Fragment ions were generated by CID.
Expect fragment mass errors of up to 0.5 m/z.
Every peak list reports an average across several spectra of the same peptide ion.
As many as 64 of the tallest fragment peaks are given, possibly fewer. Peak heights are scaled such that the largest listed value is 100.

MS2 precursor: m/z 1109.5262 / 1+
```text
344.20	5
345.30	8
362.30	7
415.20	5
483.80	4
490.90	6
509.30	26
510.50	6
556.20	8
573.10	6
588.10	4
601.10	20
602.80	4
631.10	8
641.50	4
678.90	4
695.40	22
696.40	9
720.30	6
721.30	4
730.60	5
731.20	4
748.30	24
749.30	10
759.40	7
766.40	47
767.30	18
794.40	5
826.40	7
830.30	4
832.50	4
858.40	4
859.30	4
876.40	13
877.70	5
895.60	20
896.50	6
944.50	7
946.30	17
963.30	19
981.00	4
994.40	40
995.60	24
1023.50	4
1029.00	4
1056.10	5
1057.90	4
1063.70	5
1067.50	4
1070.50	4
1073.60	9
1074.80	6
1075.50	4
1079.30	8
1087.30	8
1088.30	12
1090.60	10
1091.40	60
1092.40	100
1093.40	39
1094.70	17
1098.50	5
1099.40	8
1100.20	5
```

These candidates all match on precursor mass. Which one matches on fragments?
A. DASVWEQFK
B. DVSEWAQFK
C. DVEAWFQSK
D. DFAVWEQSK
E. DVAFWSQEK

Option C, DVEAWFQSK.

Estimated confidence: 99%
Matched peaks: precursor-H2O 1091.40; y6 766.40; y8 994.40; y4 509.30; b6 748.30; y8 isotope 995.60; y5 695.40; b8 963.30; y6 isotope 767.30; b7 876.40; b6 isotope 749.30; y5 isotope 696.40; b7-H2O 858.40